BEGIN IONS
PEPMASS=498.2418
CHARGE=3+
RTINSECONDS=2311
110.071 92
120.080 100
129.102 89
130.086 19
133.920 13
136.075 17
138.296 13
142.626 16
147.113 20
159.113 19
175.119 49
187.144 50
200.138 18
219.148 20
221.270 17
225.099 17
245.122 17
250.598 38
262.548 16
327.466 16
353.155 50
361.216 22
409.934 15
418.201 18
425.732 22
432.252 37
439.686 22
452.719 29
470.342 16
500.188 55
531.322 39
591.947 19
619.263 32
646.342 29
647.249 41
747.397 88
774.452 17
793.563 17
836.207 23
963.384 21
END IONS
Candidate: HSGAM[Oxidation]FVTDVAVSR
Estimated confidence: 99%
PTMs: oxidation on M5; Chemical formula: C63H101N19O21S; Monoisotopic mass: 1491.7140 Da; Mass error: -7.0 ppm; Source protein: Nitrogen regulatory protein P-II (glnB, A0A0K2GFB2); Location: 89-102; Observed mass: 1491.704 Da
Annotation: 120.080 (immonium F); 110.071 (immonium H); 747.397 (y7); 500.188 (b5); 353.155 (b4); 175.119 (y1); 647.249 (b6); 531.322 (y5); 250.598 (b5++); 432.252 (y4); 619.263 (a6); 646.342 (y6); 361.216 (y3); 225.099 (b2); 245.122 (y2-NH3)

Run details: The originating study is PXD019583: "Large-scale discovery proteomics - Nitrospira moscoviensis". The origin of the sample is Nitrospira moscoviensis. Experimental condition: run type: fraction series; strain: M-1; genome: NZ_CP011801.1; material: cells; medium: NOB mineral salts medium with nitrite; setting: membrane bioreactor, steady state; extract: soluble protein fraction, high pH reversed-phase fractionated; fraction: high pH fraction 5. The peptides come from proteins digested with trypsin. The instrument was Q Exactive.